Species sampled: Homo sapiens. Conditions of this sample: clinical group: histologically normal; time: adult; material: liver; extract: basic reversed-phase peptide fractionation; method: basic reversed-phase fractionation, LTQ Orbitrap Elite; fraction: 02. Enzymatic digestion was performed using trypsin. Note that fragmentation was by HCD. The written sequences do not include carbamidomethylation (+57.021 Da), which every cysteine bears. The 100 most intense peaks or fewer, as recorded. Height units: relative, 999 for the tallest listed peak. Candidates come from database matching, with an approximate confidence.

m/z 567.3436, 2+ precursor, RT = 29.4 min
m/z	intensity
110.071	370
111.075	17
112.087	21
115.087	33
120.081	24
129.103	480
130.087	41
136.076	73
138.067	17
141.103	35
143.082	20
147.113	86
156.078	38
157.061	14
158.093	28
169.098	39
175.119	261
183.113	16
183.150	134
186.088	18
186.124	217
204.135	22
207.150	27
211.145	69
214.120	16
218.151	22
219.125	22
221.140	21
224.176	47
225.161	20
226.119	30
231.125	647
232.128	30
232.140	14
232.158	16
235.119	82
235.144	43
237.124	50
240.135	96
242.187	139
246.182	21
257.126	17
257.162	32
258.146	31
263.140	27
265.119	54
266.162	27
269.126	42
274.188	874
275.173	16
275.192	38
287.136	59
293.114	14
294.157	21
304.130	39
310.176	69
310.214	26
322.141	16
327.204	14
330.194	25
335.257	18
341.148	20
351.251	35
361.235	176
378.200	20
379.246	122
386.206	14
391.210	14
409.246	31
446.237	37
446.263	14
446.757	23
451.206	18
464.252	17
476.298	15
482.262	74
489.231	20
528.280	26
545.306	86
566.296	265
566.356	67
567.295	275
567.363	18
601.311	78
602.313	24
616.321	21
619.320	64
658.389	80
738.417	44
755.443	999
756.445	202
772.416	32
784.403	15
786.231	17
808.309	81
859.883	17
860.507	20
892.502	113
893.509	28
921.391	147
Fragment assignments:
y7 755.44
y2 274.19
imm H 110.07
y1 175.12
y7 13C 756.45
b3-H2O 361.24
b2 242.19
PI-CO internal 183.15
b3 379.25
y8 892.50
y5 545.31
HP internal 235.12
y6 658.39
PIVGD internal 482.26
PI internal 211.15
b2-H2O 224.18
y7-NH3 738.42
y2 13C 275.19
y4 446.24
a3 351.25
y2-NH3 257.16
y1-NH3 158.09
y8 13C 893.51
KH internal 266.16
y5-NH3 528.28
PIV internal 310.21
y8++ 446.76
imm R-NH3 112.09
b2-NH3 225.16
b8 860.51
imm H 13C 111.08
b4 476.30
Candidate: IKHPIVGDVR (99%)
Mods: none
Calculated mass: 1132.6717 Da
Matched intensity: 52%
Cleavages seen: 7 of 9
Protein match: 5-phosphohydroxy-L-lysine phospho-lyase (PHYKPL, Q8IUZ5)
Protein positions: 352-361
Observed mass: 1132.673 Da